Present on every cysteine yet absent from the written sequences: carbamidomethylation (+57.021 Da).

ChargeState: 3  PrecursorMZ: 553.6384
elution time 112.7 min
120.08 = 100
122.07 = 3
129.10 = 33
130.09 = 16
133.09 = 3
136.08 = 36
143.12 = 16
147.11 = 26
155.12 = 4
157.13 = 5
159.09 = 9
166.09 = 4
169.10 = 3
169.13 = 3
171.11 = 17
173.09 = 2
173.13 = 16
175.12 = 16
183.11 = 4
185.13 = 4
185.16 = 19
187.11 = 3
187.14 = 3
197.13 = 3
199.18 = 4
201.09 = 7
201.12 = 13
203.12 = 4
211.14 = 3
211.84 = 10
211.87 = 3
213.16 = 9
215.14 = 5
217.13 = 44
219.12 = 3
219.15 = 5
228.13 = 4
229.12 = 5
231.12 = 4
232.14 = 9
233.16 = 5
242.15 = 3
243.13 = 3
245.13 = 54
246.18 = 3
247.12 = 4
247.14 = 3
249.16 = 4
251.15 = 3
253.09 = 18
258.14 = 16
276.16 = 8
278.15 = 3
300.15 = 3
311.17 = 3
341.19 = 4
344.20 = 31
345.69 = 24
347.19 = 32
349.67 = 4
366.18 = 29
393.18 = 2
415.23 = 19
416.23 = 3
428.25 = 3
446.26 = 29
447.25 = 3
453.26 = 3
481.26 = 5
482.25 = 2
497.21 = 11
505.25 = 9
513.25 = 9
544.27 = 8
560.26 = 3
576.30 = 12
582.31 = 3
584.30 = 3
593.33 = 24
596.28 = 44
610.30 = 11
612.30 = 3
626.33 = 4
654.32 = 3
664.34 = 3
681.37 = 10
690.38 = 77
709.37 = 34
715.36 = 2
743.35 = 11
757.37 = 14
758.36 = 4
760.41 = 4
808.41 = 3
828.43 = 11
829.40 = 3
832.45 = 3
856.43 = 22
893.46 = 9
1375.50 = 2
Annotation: y1 at 147.11, y2 at 276.16, y3 at 347.19, y4 at 446.26, y5 at 593.33, y6 at 690.38, y6++ at 345.69, b2 at 231.12, b3 at 344.20, b4 at 481.26, b5 at 596.28, b6 at 709.37, b7 at 856.43, y1-H2O at 129.10, y1-NH3 at 130.09, y2-H2O at 258.14, y4-H2O at 428.25, y5-NH3 at 576.30, a2 at 203.12, a4 at 453.26, internal VA-CO at 143.12, internal VA at 171.11, internal AE-CO at 173.09, internal AE at 201.09, internal DI-CO at 201.12, internal IP at 211.14, internal PF-CO at 217.13, internal FV-CO at 219.15, internal DI at 229.12, internal PF at 245.13, internal FV at 247.14, internal IH at 251.15, internal HD at 253.09, internal VAE at 300.15, internal IHD at 366.18, internal PFVA at 415.23, internal MIHD at 497.21, internal HDIF at 513.25, internal PFVAE at 544.27, imm(F) at 120.08
Call: VMIHDIFIPFVAEK
Estimated confidence: almost certain, 99%
Modified residues: none | Formula: C80H123N17O19S | Monoisotopic mass: 1657.8902 Da | Precursor error: +1.9 ppm | Explained intensity: 70% | Precursor neutral mass: 1657.893 Da | Order not fixed by the main ion series: V1-M2

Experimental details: Sample details: organism: human gut metagenome; material: feces. The protease here was trypsin. The spectra were recorded on Q Exactive HF.